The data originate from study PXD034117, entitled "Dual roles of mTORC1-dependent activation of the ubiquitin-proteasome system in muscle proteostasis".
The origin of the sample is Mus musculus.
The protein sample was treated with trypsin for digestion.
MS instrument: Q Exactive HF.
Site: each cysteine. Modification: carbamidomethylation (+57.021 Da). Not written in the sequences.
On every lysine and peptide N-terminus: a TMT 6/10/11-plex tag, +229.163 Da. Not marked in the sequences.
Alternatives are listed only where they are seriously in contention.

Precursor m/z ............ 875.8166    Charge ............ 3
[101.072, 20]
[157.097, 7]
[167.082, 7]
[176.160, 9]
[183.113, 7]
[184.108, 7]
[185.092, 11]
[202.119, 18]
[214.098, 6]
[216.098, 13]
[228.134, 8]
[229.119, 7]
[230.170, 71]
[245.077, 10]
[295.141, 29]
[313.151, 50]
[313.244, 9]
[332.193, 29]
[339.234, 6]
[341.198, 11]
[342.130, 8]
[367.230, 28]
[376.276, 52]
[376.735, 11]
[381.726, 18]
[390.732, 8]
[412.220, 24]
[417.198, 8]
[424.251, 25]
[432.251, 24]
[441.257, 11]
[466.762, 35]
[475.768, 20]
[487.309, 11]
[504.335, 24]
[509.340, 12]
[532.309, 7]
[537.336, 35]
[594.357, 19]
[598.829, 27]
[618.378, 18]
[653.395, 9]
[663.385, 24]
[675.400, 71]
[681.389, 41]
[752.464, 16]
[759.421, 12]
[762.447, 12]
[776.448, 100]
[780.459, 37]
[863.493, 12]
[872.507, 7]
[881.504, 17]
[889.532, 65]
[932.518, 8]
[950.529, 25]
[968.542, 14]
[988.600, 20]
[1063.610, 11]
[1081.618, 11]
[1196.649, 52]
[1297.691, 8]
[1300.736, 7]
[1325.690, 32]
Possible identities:
- HGIGSVTSIDEPSQVITGNQK (confidence 99%)
Modifications: only the fixed ones | Chemical formula: C107[13C]8H191N29[15N]2O38 | Calculated monoisotopic mass: 2624.4175 Da | Mass error: +4.0 ppm | Matched intensity: 92% | Bond coverage: 18 of 20 | Species: Mus musculus | Measured neutral mass: 2624.428 Da
Peak annotations: {"376.276": "y1 +K", "504.335": "y2 +Q", "618.378": "y3 +N", "675.400": "y4 +G", "776.448": "y5 +T", "889.532": "y6 +I", "988.600": "y7 +V", "1300.736": "y10 +PSQ", "367.230": "b1 +H", "424.251": "b2 +G", "537.336": "b3 +I", "594.357": "b4 +G", "681.389": "b5 +S", "341.198": "b5^2+", "780.459": "b6 +V", "390.732": "b6^2+", "881.504": "b7 +T", "441.257": "b7^2+", "968.542": "b8 +S", "1081.618": "b9 +I", "1196.649": "b10 +D", "598.829": "b10^2+", "1325.690": "b11 +E", "487.309": "y2-17", "759.421": "y5-17", "872.507": "y6-17", "663.385": "b5-18", "332.193": "b5-18^2+", "762.447": "b6-18", "381.726": "b6-18^2+", "863.493": "b7-18", "432.251": "b7-18^2+", "950.529": "b8-18", "475.768": "b8-18^2+", "1063.610": "b9-18", "532.309": "b9-18^2+", "339.234": "a1", "509.340": "a3", "653.395": "a5", "752.464": "a6", "1297.691": "a11", "157.097": "int PS-28", "167.082": "int PS-18", "185.092": "int PS", "216.098": "int SQ", "228.134": "int QV", "229.119": "int ID", "245.077": "int DE", "295.141": "int PSQ-18", "313.151": "int PSQ", "342.130": "int DEP", "412.220": "int PSQV", "417.198": "int TSID", "101.072": "immonium Q", "230.170": "tag ion"}